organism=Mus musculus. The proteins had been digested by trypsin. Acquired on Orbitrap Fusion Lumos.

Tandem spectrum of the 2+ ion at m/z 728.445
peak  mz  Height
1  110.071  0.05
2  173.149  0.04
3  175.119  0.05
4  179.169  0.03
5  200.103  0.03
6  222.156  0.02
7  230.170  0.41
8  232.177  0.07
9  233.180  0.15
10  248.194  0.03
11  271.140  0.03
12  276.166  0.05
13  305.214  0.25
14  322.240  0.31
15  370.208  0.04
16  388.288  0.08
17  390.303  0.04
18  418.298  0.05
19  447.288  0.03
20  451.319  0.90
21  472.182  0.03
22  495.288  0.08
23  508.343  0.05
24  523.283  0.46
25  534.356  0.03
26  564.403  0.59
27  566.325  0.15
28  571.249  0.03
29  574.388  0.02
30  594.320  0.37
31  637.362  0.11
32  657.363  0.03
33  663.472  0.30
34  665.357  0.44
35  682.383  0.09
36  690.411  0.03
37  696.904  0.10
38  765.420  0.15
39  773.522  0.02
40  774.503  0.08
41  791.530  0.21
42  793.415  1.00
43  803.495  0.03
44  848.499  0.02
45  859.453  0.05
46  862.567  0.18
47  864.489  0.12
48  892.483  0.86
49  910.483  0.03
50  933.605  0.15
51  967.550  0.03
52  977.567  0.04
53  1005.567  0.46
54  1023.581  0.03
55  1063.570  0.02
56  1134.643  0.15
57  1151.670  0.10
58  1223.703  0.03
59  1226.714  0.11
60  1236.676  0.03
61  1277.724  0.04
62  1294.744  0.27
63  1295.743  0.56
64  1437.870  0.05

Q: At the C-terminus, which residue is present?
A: The residue is lysine (K).

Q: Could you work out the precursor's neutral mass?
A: 1454.875 Da. Working: subtract the proton mass 1.00728 from the m/z, then multiply by 2.

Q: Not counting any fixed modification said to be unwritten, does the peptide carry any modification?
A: Yes, it has a TMTpro tag on the N-terminus, dioxidation on W1 and a TMTpro tag on K7.

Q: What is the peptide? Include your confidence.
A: [TMTpro]-W[Dioxidation]AAQVIK[TMTpro] 0.90

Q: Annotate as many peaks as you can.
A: internal AQ at 200.103; internal AAQ at 271.140; whole tag at 305.214; internal AAQV at 370.208; y1 at 451.319; a1 at 495.288; b1 at 523.283; y2 at 564.403; a2 at 566.325; b2 at 594.320; a3 at 637.362; y3 at 663.472; b3 at 665.357; a4 at 765.420; y4-H2O at 773.522; y4-NH3 at 774.503; y4 at 791.530; b4 at 793.415; y5 at 862.567; a5 at 864.489; b5 at 892.483; y6 at 933.605; a6 at 977.567; b6 at 1005.567

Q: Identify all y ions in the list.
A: y1, y2, y3, y4, y5 and y6.

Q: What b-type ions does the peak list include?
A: b1, b2, b3, b4, b5 and b6.

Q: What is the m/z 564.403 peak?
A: mz=564.403; ion=y2; description=the last 2 residues (IK), charge 1+